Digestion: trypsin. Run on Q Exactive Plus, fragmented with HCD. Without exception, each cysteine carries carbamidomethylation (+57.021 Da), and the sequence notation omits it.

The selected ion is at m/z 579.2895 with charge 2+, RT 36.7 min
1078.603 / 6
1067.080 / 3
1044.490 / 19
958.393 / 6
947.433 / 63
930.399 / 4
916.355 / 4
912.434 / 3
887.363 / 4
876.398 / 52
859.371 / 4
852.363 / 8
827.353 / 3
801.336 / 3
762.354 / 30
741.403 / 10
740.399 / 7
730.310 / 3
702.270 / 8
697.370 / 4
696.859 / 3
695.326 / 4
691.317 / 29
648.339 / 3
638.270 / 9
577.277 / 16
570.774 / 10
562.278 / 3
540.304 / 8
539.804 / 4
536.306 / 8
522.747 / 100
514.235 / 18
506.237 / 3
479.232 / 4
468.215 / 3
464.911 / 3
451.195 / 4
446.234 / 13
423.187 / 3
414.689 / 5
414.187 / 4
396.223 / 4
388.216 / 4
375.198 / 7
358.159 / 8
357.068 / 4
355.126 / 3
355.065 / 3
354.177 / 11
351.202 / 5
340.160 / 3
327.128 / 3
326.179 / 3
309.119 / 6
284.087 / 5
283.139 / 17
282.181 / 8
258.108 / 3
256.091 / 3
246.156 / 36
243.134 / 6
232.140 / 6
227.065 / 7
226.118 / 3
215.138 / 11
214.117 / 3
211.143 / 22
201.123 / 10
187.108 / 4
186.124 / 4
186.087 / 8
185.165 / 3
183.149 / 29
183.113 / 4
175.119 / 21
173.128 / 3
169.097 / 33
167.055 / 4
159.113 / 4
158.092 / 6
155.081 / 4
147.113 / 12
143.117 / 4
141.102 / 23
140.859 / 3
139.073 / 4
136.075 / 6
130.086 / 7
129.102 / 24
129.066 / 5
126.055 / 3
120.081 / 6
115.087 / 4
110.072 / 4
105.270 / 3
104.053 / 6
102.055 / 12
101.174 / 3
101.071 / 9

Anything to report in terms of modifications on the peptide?
Modifications to report: none.

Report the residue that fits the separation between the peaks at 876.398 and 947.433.
The residue mass of alanine (A) is 71.037, which matches the gap of 71.035.

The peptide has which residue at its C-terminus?
Arginine, symbol R.

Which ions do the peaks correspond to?
* 522.747 = y10(2+)
* 947.433 = y9
* 876.398 = y8
* 246.156 = y2
* 169.097 = PA internal
* 762.354 = y7
* 183.149 = a2
* 691.317 = y6
* 141.102 = PA-CO internal
* 211.143 = b2
* 175.119 = y1
* 1044.490 = y10
* 514.235 = y10-NH3(2+)
* 283.139 = PAN internal
* 577.277 = y5
* 446.234 = y4
* 102.055 = immonium E
* 354.177 = PANA internal
* 570.774 = precursor-NH3(2+)
* 282.181 = b3
* 186.087 = AN internal
* 375.198 = y3
* 158.092 = y1-NH3
* 104.053 = immonium M
* 930.399 = y9-NH3
* 859.371 = y8-NH3
* 396.223 = b4

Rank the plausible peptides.
LPANANMAEAR, 0.99